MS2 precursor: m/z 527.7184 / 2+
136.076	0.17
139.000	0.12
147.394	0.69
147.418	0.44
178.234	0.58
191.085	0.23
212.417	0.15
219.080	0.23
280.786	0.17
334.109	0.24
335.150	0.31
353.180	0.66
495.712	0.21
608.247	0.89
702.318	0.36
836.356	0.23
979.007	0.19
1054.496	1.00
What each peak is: 335.15 y2; 608.25 y5; 836.36 y7; 219.08 b2; 334.11 b3; 191.09 a2
Match: M(+15.99)ADLGTDC(+57.02)R, firm
Modifications: oxidation on M1 and carbamidomethylation on C8 | Theoretical neutral mass: 1053.4219 Da | Mass error: +0.3 ppm | Share of listed intensity explained: 31% | Bonds covered: 4 of 8 | Precursor neutral mass: 1053.422 Da | Residues whose order the peaks leave open: M1-A2, G5-D7, C8-R9

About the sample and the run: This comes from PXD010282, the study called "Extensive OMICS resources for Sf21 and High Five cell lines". Species in the dataset: Spodoptera frugiperda and Trichoplusia ni. Protease for the digest: trypsin. Fragments with a clear isotope pattern were recalculated as singly charged ions.